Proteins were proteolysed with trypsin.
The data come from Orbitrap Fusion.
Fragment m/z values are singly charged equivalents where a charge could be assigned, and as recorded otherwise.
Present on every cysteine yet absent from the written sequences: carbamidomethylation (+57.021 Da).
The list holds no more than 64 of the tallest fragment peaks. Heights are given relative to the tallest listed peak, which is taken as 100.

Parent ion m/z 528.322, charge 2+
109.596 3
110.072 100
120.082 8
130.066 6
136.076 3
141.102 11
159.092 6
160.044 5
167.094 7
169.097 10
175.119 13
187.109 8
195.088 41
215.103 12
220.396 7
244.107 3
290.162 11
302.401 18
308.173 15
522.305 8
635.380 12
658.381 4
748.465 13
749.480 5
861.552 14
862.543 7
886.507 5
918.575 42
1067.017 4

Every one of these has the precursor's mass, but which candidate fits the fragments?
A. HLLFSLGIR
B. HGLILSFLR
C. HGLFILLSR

B, namely HGLILSFLR.

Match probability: 99%
Peak labels: imm. H 110.072; y8 918.575; b2 195.088; b3 308.173; y7 861.552; y6 748.465; y1 175.119; y5 635.380; b3-H2O 290.162; imm. F 120.082; y4 522.305; a2 167.094